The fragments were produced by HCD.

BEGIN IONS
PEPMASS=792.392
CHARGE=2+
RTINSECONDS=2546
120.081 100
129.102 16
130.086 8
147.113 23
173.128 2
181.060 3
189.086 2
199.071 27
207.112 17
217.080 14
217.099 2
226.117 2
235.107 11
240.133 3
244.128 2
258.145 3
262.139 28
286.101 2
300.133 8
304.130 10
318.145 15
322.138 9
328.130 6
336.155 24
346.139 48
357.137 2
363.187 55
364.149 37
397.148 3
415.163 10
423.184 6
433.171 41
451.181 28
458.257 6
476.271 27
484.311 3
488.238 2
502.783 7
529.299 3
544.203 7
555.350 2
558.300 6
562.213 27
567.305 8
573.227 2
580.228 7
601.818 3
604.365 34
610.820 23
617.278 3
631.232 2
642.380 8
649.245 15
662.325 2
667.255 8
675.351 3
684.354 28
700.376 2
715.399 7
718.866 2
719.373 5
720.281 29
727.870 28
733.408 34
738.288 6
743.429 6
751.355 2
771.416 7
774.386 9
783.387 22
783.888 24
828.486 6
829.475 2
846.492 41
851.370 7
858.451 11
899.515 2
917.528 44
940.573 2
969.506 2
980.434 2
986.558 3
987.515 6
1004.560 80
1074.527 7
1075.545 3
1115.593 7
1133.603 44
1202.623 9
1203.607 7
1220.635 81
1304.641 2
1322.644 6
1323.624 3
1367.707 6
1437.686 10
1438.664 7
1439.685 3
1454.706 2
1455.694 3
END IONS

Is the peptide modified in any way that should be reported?
Yes, the peptide has acetylation on the N-terminus.

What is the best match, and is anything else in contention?
1. [Acetyl]-SSFSESALEKKLSE | confident

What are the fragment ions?
  120.081 Imm-F
  189.086 a2
  199.071 b2-H2O
  207.112 internal SF-CO
  217.080 b2
  235.107 internal SF
  240.133 internal EK-H2O
  258.145 internal EK
  304.130 internal SFS-H2O
  322.138 internal SFS
  336.155 a3
  346.139 b3-H2O
  364.149 b3
  423.184 a4
  433.171 b4-H2O
  451.181 b4
  458.257 y4-H2O
  476.271 y4
  502.783 y9^2+
  558.300 y10-H2O^2+
  562.213 b5-H2O
  567.305 y10^2+
  580.228 b5
  601.818 y11-H2O^2+
  604.365 y5
  610.820 y11^2+
  649.245 b6-H2O
  667.255 b6
  675.351 b12^2+
  684.354 y12^2+
  715.399 y6-H2O
  718.866 b13^2+
  720.281 b7-H2O
  727.870 y13^2+
  733.408 y6
  738.288 b7
  783.387 prec-H2O^2+
  783.888 prec-H2O^2+ isotope
  828.486 y7-H2O
  846.492 y7
  851.370 b8
  899.515 y8-H2O
  917.528 y8
  986.558 y9-H2O
  1004.560 y9
  1115.593 y10-H2O
  1133.603 y10
  1202.623 y11-H2O
  1203.607 y11-NH3
  1220.635 y11
  1367.707 y12

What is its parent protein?
Regulation of nuclear pre-mRNA domain-containing protein 1B (RPRD1B, Q9NQG5), residues 2 to 15.